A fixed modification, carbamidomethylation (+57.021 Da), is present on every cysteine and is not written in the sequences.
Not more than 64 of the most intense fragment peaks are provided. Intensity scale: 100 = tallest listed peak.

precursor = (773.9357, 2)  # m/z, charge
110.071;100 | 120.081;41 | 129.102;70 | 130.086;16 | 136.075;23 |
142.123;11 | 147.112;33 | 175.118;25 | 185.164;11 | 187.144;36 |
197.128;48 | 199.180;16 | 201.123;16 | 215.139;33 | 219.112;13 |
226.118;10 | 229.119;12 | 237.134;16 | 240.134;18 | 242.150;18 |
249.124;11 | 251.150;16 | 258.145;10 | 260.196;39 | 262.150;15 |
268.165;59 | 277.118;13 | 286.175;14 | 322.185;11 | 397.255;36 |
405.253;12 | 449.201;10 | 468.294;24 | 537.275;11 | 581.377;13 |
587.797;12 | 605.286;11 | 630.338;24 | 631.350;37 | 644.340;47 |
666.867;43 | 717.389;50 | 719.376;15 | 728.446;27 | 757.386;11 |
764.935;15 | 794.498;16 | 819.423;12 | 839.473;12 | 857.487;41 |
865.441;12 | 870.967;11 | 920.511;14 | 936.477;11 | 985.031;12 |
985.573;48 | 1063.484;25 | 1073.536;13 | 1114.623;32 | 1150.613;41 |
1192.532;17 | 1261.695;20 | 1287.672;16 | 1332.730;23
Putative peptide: ITAFEKEFLAHIK
Assignment confidence: 0.99
Not ruled out: none found
PTMs: none | Monoisotopic mass: 1545.8555 Da | Error: +0.9 ppm | Bonds covered: 12 of 12 | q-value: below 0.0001 | Protein: ATP synthase subunit alpha (100118763, A0A7M6UW39) | Taxon: Nasonia vitripennis | Residues whose order the peaks leave open: none
Fragment ions: 110.071 imm(H) | 120.081 imm(F) | 129.102 y(1)-H2O | 130.086 y(1)-NH3 | 147.112 y(1) | 187.144 a(2) | 197.128 b(2)-H2O | 215.139 b(2) | 219.112 internal-AF | 240.134 internal-EK-H2O | 249.124 internal-FE-CO | 251.150 internal-HI | 258.145 internal-EK | 260.196 y(2) | 268.165 b(3)-H2O | 277.118 internal-FE | 286.175 b(3) | 322.185 internal-LAH | 397.255 y(3) | 449.201 internal-TAFE | 468.294 y(4) | 581.377 y(5) | 631.350 y(10)^2 | 644.340 b(11)^2 | 666.867 y(11)^2 | 717.389 y(12)^2 | 728.446 y(6) | 764.935 precursor-H2O^2 | 819.423 b(7) | 839.473 y(7)-H2O | 857.487 y(7) | 985.573 y(8) | 1114.623 y(9) | 1150.613 b(10) | 1261.695 y(10) | 1287.672 b(11) | 1332.730 y(11)

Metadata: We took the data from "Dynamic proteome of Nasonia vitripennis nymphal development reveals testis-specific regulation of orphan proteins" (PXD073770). Species of origin: Nasonia vitripennis. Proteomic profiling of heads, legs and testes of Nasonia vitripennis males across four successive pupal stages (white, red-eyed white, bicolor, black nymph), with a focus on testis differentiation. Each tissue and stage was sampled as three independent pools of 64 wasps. Cleavage enzyme: trypsin. MS/MS acquired on Q Exactive HF.